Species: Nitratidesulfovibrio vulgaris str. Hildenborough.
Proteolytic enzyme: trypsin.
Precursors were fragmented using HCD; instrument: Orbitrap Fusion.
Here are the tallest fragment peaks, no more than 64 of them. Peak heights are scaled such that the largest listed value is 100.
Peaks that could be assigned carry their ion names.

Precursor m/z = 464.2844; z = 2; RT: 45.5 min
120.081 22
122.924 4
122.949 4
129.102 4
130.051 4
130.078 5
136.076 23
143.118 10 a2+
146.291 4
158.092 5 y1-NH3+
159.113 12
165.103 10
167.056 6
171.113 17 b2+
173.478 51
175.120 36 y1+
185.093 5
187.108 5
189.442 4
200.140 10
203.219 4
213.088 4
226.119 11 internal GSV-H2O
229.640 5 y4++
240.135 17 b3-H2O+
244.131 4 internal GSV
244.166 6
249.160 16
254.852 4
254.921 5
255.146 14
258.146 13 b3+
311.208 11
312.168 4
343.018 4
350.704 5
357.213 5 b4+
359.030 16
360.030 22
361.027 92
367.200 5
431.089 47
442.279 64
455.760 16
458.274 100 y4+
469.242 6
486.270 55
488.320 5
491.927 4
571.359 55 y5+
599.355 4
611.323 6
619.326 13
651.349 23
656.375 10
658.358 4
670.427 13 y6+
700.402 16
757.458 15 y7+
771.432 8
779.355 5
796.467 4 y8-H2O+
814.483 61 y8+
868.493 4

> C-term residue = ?
R = arginine.

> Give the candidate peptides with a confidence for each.
#1 LGSVLPSVR (prob. 99%)

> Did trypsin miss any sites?
Zero.

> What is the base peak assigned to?
At m/z 458.274 the ion is y4+, which denotes the last 4 residues (PSVR), charge 1+.

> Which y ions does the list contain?
y1, y4, y5, y6, y7 and y8.

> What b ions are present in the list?
b2, b3 and b4.